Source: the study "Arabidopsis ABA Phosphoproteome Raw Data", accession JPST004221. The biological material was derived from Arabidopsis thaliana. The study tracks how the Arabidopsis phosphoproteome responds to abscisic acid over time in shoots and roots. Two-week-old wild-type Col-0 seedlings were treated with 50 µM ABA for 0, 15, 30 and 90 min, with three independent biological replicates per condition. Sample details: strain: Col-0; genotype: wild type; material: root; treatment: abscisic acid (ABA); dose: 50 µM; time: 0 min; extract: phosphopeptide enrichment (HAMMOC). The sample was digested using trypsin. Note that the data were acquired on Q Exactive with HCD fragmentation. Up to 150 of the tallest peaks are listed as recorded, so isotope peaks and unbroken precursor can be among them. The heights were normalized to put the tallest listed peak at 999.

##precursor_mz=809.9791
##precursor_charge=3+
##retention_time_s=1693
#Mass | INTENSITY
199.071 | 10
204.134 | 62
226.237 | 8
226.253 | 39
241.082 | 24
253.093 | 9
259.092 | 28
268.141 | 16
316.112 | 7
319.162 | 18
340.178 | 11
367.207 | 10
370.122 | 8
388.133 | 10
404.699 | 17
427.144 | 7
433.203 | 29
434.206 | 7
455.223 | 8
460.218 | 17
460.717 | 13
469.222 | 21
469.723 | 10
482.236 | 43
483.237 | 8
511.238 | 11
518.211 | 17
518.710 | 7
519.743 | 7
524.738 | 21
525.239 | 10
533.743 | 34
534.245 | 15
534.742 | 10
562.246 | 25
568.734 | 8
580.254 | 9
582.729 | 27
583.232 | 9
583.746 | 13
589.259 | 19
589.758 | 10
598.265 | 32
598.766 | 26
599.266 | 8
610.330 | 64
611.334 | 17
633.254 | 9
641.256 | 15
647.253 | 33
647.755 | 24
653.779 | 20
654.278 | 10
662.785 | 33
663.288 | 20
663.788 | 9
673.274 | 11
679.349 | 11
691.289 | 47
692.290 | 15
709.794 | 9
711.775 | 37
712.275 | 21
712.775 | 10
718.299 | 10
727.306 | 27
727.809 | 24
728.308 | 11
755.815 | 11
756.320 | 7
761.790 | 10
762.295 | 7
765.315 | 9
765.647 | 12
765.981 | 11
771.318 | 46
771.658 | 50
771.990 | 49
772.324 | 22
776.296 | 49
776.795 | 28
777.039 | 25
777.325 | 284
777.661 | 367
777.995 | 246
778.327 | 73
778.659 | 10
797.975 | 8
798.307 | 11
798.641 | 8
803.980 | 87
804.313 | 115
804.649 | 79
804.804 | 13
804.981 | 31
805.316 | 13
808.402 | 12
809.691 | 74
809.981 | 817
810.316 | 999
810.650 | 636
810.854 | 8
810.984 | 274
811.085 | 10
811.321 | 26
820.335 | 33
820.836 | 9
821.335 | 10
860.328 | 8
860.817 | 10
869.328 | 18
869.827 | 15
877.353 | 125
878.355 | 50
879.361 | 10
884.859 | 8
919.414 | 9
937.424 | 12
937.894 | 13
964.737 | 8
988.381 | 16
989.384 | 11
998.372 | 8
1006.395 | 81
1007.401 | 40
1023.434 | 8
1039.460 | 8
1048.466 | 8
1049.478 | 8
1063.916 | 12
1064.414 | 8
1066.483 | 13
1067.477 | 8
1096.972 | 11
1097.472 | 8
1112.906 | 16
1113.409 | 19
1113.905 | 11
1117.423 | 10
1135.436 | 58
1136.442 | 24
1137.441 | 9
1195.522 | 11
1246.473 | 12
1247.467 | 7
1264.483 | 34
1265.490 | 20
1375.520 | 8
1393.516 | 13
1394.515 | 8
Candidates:
1) [Gln->pyro-Glu]-QRVDKS[Phospho]EEEEEEGEEENDGK (high, 99%)
PTMs: cyclisation to pyroglutamate on the N-terminus and phosphorylation on S6
Monoisotopic mass: 2426.9235 Da
Precursor mass error: -3.3 ppm
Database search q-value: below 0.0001
Order not fixed by the main ion series: Q1-R2, G19-K20
Annotated peaks: [(204.134, "y2"), (319.162, "y3"), (433.203, "y4"), (562.246, "y5"), (691.289, "y6"), (820.335, "y7"), (877.353, "y8"), (1006.395, "y9"), (1135.436, "y10"), (1264.483, "y11"), (1393.516, "y12"), (761.790, "y13++"), (268.141, "b2"), (367.207, "b3"), (482.236, "b4"), (610.330, "b5"), (777.325, "b6"), (518.211, "b8++"), (582.729, "b9++"), (647.253, "b10++"), (711.775, "b11++"), (776.296, "b12++"), (804.804, "b13++"), (869.328, "b14++"), (998.372, "b16++"), (1112.906, "b18++"), (673.274, "y6-H2O"), (860.328, "y8-NH3"), (988.381, "y9-H2O"), (1117.423, "y10-H2O"), (1246.473, "y11-H2O"), (1375.520, "y12-H2O"), (679.349, "b6-H3PO4"), (340.178, "b6-H3PO4++"), (404.699, "b7-H3PO4++"), (469.222, "b8-H3PO4++"), (1066.483, "b9-H3PO4"), (533.743, "b9-H3PO4++"), (1195.522, "b10-H3PO4"), (598.265, "b10-H3PO4++"), (662.785, "b11-H3PO4++"), (727.306, "b12-H3PO4++"), (755.815, "b13-H3PO4++"), (860.817, "b14-NH3++"), (884.859, "b15-H3PO4++"), (1063.916, "b18-H3PO4++"), (803.980, "precursor-H2O+++"), (809.981, "precursor+++"), (241.082, "internal EE-H2O"), (259.092, "internal EE"), (316.112, "internal EEG"), (370.122, "internal EEE-H2O"), (388.133, "internal EEE"), (434.206, "y4 isotope"), (469.723, "b8-H3PO4++ isotope"), (483.237, "b4 isotope"), (518.710, "b8++ isotope"), (534.245, "b9-H3PO4++ isotope"), (534.742, "b9-H3PO4++ 2nd isotope"), (583.232, "b9++ isotope"), (598.766, "b10-H3PO4++ isotope"), (599.266, "b10-H3PO4++ 2nd isotope"), (611.334, "b5 isotope"), (647.755, "b10++ isotope"), (663.288, "b11-H3PO4++ isotope"), (663.788, "b11-H3PO4++ 2nd isotope"), (692.290, "y6 isotope"), (712.275, "b11++ isotope"), (712.775, "b11++ 2nd isotope"), (727.809, "b12-H3PO4++ isotope"), (728.308, "b12-H3PO4++ 2nd isotope"), (756.320, "b13-H3PO4++ isotope"), (762.295, "y13++ isotope"), (776.795, "b12++ isotope"), (778.327, "b6 isotope"), (804.313, "precursor-H2O+++ isotope"), (804.649, "precursor-H2O+++ 2nd isotope"), (804.981, "precursor-H2O+++ 3rd isotope"), (810.316, "precursor+++ isotope"), (810.650, "precursor+++ 2nd isotope"), (810.984, "precursor+++ 3rd isotope"), (821.335, "y7 isotope"), (869.827, "b14++ isotope"), (878.355, "y8 isotope"), (879.361, "y8 2nd isotope"), (989.384, "y9-H2O isotope"), (1007.401, "y9 isotope"), (1064.414, "b18-H3PO4++ isotope"), (1113.409, "b18++ isotope"), (1113.905, "b18++ 2nd isotope"), (1136.442, "y10 isotope"), (1137.441, "y10 2nd isotope"), (1247.467, "y11-H2O isotope"), (1265.490, "y11 isotope"), (1394.515, "y12 isotope")]